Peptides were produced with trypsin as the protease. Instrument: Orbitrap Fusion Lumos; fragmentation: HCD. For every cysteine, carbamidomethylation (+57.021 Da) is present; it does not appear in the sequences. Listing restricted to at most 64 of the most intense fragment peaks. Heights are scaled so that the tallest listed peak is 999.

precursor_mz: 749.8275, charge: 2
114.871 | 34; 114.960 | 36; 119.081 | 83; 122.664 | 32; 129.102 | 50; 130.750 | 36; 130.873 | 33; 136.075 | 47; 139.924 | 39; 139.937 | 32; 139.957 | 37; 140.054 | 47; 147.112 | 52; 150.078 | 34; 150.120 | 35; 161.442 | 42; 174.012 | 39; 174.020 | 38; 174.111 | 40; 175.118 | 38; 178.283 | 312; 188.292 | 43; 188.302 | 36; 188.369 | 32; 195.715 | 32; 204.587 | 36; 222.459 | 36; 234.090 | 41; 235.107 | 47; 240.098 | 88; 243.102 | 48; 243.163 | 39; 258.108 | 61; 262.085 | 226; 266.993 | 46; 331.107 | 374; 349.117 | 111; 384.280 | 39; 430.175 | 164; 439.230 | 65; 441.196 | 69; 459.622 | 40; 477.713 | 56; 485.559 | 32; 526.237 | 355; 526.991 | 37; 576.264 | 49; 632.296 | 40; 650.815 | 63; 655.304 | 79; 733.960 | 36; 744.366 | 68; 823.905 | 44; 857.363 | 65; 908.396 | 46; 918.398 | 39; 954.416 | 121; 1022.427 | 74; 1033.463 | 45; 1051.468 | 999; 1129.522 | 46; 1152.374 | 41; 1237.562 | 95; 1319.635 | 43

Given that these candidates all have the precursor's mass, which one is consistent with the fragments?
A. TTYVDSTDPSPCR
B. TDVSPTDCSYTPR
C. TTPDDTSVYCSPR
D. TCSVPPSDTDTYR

Candidate D: TCSVPPSDTDTYR. Matched b and y fragment ions: 1 for A, 1 for B, 1 for C and 11 for D.

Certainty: firm
Fragment ions: y1 175.118, y3 439.230, y5 655.304, y7 857.363, y8 954.416, y8^2+ 477.713, y9 1051.468, y9^2+ 526.237, y11 1237.562, b2 262.085, b3 349.117, y9-18 1033.463, b3-18 331.107, b4-18 430.175, a2 234.090, immonium Y 136.075